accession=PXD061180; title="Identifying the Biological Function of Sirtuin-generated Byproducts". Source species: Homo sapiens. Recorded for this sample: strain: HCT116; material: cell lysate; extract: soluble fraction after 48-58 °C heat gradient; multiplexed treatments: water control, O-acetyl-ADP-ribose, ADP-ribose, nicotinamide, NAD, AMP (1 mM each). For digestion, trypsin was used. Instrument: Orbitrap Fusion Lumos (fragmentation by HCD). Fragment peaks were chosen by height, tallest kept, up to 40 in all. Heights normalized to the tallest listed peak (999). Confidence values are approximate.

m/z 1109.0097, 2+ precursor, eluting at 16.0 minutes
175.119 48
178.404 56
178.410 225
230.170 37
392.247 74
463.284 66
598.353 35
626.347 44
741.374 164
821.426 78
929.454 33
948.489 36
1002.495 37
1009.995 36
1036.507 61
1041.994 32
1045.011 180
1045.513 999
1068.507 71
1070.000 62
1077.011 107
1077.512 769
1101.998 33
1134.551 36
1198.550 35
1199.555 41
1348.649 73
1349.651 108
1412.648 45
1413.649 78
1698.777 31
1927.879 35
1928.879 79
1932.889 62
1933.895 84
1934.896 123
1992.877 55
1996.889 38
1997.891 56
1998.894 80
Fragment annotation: {"y1": 175.119, "b1": 392.247, "b2": 463.284, "b3": 626.347, "b4": 741.374, "b6": 929.454, "y8-CH4SO": 948.489, "y12-CH4SO": 1412.648, "a3": 598.353, "parent-CH4SO++": 1077.011}
Top candidate: (+304.21)-SAYDSTM(+15.99)ETM(+15.99)NYAQIR
ID confidence: 0.90
Theoretical neutral mass: 2216.0050 Da | Mass error: -0.1 ppm | From protein: ATP-citrate synthase (ACLY, P53396) | Neutral mass: 2216.005 Da